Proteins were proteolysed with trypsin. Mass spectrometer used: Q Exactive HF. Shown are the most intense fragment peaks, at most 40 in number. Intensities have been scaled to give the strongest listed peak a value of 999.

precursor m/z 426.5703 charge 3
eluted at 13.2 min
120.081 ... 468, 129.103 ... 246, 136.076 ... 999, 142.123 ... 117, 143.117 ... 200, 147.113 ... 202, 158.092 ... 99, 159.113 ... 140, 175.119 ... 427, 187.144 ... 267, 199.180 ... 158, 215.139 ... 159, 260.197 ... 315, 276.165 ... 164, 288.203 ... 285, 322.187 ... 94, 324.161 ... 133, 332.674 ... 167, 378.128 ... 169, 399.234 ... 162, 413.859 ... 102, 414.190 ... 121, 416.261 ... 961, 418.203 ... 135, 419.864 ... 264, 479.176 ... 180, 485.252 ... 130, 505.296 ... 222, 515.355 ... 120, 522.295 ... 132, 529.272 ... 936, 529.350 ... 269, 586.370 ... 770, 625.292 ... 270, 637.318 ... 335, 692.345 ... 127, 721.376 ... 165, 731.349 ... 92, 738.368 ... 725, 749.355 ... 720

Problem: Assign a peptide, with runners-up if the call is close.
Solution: GRLSDYGLQLR
Probability: 99%

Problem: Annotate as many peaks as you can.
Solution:
ion	m/z
imm(Y)	136.076
y3	416.261
b5	529.272
y5	586.370
b7	749.355
y1	175.119
y2	288.203
y4	529.350
y3-NH3	399.234
b6	692.345
y1-NH3	158.092
b7-H2O	731.349

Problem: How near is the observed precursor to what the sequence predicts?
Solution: The calculated m/z comes out at 426.5702, for an error of +0.2 ppm.

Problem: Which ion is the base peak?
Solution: That peak, m/z 136.076, is imm(Y): the immonium ion of tyrosine.

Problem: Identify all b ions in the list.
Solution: b5, b6 and b7.